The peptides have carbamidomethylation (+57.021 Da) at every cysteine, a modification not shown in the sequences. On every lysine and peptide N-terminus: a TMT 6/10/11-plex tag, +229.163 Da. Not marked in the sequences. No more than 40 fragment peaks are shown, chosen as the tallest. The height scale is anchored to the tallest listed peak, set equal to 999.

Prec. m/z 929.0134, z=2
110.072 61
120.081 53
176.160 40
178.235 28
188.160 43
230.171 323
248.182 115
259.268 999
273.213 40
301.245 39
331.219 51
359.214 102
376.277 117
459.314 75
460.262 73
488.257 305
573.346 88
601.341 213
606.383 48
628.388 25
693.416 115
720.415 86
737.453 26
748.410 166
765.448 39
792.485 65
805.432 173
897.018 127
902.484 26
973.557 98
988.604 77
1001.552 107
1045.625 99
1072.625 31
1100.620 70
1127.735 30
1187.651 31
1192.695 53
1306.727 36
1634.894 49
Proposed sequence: EELFGPVVSFM(+15.99)K - secure
Modifications: oxidation on M11
Mass error: -2.0 ppm
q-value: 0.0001
Protein: Benzaldehyde dehydrogenase YfmT (yfmT, O06478)
Organism: Bacillus subtilis
Measured neutral mass: 1856.012 Da
Stretches of unproven order: F10-M11
Annotation:
376.277  y1
359.214  b1
488.257  b2
601.341  b3
748.410  b4
805.432  b5
902.484  b6
1001.552  b7
1100.620  b8
1187.651  b9
459.314  y2-CH4SO
606.383  y3-CH4SO
693.416  y4-CH4SO
792.485  y5-CH4SO
988.604  y7-CH4SO
1045.625  y8-CH4SO
1192.695  y9-CH4SO
331.219  a1
460.262  a2
573.346  a3
720.415  a4
973.557  a7
1072.625  a8
897.018  precursor-CH4SO++
120.081  imm F
230.171  whole tag

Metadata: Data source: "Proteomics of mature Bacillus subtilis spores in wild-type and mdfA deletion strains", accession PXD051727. The sample analysed here came from Bacillus subtilis PY79. Sample conditions: strain: PY79; material: mature spores; extract: high pH reversed-phase peptide fraction; fraction: 6. Digested with trypsin. The instrument used was Orbitrap Fusion.